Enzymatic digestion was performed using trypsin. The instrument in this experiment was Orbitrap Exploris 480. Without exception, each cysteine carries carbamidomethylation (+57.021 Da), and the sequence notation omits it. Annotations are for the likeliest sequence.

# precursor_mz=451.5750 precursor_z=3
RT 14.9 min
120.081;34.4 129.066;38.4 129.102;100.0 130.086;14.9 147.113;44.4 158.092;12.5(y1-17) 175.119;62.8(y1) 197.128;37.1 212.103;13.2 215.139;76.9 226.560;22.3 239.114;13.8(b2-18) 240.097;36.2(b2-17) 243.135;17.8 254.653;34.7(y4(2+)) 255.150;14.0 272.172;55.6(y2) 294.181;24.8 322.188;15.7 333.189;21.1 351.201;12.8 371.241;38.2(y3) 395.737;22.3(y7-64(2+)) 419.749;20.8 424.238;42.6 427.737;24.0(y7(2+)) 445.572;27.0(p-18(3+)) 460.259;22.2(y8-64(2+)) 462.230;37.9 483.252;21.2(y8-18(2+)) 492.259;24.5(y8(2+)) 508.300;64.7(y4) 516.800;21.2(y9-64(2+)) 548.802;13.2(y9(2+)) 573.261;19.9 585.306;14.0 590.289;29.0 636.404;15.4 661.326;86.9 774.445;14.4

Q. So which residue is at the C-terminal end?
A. Arginine, written R.

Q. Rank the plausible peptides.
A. QQIEAM[Oxidation]KHVPR - very strong, 99%
Probable second peptide in the scan: EIAQETGR (2+), giving 243.135 (b2), 333.189 (y3), 462.230 (y4), 590.289 (y5), 661.326 (y6)